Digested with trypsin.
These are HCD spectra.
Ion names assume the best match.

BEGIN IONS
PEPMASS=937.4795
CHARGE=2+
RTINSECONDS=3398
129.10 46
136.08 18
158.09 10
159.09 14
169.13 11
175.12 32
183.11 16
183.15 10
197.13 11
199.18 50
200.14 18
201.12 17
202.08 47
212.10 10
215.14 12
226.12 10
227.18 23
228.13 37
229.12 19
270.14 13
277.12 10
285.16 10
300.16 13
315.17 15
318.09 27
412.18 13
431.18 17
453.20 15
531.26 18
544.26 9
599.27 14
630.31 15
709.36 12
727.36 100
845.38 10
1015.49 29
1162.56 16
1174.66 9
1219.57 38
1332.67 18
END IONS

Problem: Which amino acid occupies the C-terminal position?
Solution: Arginine, i.e. R.

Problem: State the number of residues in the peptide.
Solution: The peptide has 17 residues.

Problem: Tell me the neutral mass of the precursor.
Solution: 1872.944 Da = 2 × (m/z − 1.00728).

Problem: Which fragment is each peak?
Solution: 158.09 y1-NH3, 175.12 y1, 202.08 b2, 285.16 int(GIN), 315.17 b3, 412.18 b4-NH3, 531.26 y4, 845.38 y7, 1015.49 y9, 1162.56 y10, 1219.57 y11, 1332.67 y12

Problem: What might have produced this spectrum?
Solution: SNLNLLGFGINAENNQR (confidence 99%)

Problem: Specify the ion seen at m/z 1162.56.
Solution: The ion y10 gives the peak at m/z 1162.56; it corresponds to the last 10 residues (FGINAENNQR), charge 1+.

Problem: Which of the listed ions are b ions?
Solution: b2 and b3.